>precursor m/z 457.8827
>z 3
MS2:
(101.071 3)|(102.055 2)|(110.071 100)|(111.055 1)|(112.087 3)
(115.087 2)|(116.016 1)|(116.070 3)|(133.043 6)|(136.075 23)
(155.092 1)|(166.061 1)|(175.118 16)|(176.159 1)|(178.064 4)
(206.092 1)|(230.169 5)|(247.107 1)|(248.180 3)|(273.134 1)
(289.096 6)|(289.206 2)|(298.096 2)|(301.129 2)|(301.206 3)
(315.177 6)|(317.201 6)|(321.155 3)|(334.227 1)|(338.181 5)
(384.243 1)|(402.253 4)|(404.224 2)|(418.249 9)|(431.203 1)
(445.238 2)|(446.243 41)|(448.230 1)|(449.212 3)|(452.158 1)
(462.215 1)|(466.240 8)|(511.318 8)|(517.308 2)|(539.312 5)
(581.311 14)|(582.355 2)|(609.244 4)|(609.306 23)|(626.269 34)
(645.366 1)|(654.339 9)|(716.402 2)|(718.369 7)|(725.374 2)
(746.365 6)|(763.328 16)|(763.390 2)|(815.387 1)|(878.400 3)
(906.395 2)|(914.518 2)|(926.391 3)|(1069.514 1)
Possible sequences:
* [TMT6plex]-SEYHC[Carbamidomethyl]QYR, 99%
Theoretical neutral mass: 1370.6240 Da; Precursor mass error: +1.6 ppm; Explained intensity: 82%; Bonds covered: 7 of 7; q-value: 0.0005; Taxon: Nematostella vectensis
Peak annotations:
175.118: y1 +R
338.181: y2 +Y
466.240: y3 +Q
626.269: y4 +C[Carbamidomethyl]
763.328: y5 +H
926.391: y6 +Y
317.201: b1 +[TMT6plex]-S
446.243: b2 +E
609.306: b3 +Y
746.365: b4 +H
906.395: b5 +C[Carbamidomethyl]
321.155: y2-NH3
448.230: y3-H2O
449.212: y3-NH3
609.244: y4-NH3
289.206: a1
418.249: a2
581.311: a3
718.369: a4
878.400: a5
273.134: int(YH-CO)
289.096: int(C[Carbamidomethyl]Q)
298.096: int(HC[Carbamidomethyl])
301.129: int(YH)
452.158: int(C[Carbamidomethyl]QY)
101.071: imm. Q
102.055: imm. E
110.071: imm. H
112.087: imm. R-NH3
133.043: imm. C(cam)
136.075: imm. Y
230.169: whole tag

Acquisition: The analysed material came from Nematostella vectensis. Recorded for this sample: material: decellularized mesoglea (extracellular matrix). Proteolysis: trypsin. Analysis was carried out on Q Exactive.